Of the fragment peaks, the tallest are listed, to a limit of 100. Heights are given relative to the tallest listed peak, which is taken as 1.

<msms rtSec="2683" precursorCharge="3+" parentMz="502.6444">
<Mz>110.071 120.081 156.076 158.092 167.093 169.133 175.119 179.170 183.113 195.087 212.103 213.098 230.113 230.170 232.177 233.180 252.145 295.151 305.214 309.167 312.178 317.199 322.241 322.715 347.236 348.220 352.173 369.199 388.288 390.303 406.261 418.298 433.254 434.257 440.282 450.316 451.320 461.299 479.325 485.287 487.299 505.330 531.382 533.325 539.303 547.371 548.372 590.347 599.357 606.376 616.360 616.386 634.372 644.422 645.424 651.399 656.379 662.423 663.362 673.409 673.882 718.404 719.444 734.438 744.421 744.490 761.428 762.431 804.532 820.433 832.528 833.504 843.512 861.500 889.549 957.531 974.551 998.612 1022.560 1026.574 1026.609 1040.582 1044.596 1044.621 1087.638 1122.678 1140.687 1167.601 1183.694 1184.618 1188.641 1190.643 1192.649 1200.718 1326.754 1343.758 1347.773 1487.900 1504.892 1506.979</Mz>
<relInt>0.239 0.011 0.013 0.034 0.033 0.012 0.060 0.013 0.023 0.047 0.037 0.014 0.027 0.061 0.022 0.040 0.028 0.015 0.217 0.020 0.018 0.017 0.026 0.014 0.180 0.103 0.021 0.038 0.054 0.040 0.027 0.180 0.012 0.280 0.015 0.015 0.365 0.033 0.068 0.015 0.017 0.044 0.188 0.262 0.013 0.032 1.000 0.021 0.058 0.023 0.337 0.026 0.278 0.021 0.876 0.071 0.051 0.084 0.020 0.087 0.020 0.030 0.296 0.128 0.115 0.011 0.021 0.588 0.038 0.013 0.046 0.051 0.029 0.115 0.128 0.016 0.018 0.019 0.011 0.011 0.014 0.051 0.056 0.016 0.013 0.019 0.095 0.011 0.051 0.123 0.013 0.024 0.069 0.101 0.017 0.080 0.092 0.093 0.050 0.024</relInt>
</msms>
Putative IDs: {"[TMTpro]-EVTQVPPK[TMTpro]": "99%"}
PTMs: a TMTpro tag on the N-terminus and a TMTpro tag on K8; Monoisotopic mass: 1504.9110 Da; Explained intensity: 55%; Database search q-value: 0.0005; Measured neutral mass: 1504.911 Da; Order not shown by the fragments: none
Matched peaks:
mz,ion
451.32,y1
548.37,y2
645.42,y3
744.49,y4
487.30,y6²⁺
434.26,b1
533.33,b2
634.37,b3
762.43,b4
861.50,b5
616.36,b3-H2O
744.42,b4-H2O
406.26,a1
505.33,a2
606.38,a3
734.44,a4
833.50,a5
212.10,int TQ-H2O
230.11,int TQ
305.21,intact tag

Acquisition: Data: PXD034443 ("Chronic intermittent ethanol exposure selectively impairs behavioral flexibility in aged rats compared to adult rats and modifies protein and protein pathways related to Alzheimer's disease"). Organism of origin: Rattus norvegicus. Sample details: material: hippocampus; time: aged (70 weeks old at start); tmt mix: ethanol gavage and water gavage rats; fraction: 1. Enzymatic digestion was performed using trypsin. MS used: Q Exactive HF.